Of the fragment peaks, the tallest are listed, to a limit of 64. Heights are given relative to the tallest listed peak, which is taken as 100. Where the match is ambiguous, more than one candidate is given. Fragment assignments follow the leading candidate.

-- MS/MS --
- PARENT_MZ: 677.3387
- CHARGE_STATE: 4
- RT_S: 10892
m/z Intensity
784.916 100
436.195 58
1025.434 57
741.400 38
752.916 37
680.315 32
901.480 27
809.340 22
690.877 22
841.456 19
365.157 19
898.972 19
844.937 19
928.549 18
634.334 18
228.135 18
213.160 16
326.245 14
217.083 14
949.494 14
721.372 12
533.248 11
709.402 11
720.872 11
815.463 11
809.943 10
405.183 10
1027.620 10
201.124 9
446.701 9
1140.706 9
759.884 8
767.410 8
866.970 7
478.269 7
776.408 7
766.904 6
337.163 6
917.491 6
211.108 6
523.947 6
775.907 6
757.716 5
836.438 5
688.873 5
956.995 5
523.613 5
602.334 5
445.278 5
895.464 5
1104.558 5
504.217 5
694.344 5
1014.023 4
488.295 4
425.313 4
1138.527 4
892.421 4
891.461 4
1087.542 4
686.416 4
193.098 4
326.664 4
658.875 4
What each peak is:
488.295 y4
634.334 y10++
690.877 y11++ +L
741.400 y12++ +T
784.916 y13++ +S
523.613 y13+++
841.456 y14++ +I
898.972 y15++ +D
949.494 y16++ +T
1014.023 y17++ +E
1087.542 y18++ +F
757.716 y19+++ +P
365.157 b3 +[+42.0106]-ANH
436.195 b4 +A
533.248 b5 +P
680.315 b6 +F
405.183 b7++ +E
1025.434 b9 +TD
1138.527 b10 +I
602.334 y10-CH4SO++
658.875 y11-CH4SO++
709.402 y12-CH4SO++
752.916 y13-CH4SO++
775.907 y13-H2O++
776.408 y13-NH3++
866.970 y15-CH4SO++
917.491 y16-CH4SO++
446.701 b8-H2O++
504.217 b9-H2O++
337.163 a3
201.124 internal IS
217.083 internal TD
523.947 y13+++ iso1
Candidates:
  [+42.0106]-ANHAPFETDISTLTRFVM[+15.9949]EQGRK (firm, 99%)
Chemical formula: C117H184N34O38S
Mass error: +0.9 ppm
Matched intensity: 66%
Protein: Fructose-1,6-bisphosphatase 1 (Fbp1, Q9QXD6)
Location: 2-24
Species: Mus musculus
Measured neutral mass: 2705.326 Da
Order not shown by the fragments: A1-H3, T14-E19, Q20-K23

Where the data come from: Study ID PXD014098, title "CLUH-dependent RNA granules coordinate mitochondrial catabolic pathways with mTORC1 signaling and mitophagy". The sample material stems from Mus musculus. Recorded for this sample: material: primary hepatocytes; genotype: liver-specific Cluh knockout. The digesting enzyme was trypsin. Mass spectrometer: Q Exactive. Fragmentation method: HCD.